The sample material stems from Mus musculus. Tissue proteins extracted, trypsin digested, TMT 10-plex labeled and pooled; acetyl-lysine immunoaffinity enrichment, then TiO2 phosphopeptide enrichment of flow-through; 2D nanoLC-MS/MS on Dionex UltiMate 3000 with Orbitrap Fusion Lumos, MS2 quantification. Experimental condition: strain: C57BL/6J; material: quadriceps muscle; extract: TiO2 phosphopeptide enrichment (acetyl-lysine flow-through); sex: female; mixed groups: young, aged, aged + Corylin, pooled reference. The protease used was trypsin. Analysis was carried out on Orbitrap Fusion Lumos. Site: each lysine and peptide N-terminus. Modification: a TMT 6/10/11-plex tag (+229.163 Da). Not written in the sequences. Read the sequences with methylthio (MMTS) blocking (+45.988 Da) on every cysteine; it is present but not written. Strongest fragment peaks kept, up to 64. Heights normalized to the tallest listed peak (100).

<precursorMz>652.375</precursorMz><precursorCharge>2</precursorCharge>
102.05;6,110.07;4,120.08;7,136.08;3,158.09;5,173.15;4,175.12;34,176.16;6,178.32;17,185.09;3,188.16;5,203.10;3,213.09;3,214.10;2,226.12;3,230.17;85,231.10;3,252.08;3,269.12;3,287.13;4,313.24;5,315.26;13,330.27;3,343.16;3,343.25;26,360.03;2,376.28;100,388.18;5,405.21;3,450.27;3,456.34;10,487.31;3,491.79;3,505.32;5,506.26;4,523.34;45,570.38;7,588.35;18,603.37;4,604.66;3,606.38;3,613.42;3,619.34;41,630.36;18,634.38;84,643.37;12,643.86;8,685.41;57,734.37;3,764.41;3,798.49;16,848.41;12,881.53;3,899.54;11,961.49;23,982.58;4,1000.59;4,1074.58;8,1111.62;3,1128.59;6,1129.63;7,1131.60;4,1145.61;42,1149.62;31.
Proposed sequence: LINDLTTQ[Deamidated]R - very high
Chemical formula: C53[13C]4H99N14[15N]O19; Monoisotopic mass: 1302.7346 Da; Share of listed intensity explained: 46%; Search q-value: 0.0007; Protein: Myosin-2 (Myh2, G3UW82); Protein positions: 1276-1284; Organism: Mus musculus
Fragment ions: [(158.09, "y1-NH3"), (175.12, "y1"), (230.17, "whole tag"), (287.13, "y2-NH3"), (315.26, "a1"), (343.16, "internal-IND"), (343.25, "b1"), (388.18, "y3-NH3"), (405.21, "y3"), (456.34, "b2"), (506.26, "y4"), (570.38, "b3"), (619.34, "y5"), (643.37, "precursor-H2O++"), (643.86, "precursor-NH3++"), (685.41, "b4"), (734.37, "y6"), (798.49, "b5"), (848.41, "y7"), (881.53, "b6-H2O"), (899.54, "b6"), (961.49, "y8"), (982.58, "b7-H2O"), (1000.59, "b7"), (1111.62, "b8-H2O"), (1129.63, "b8")]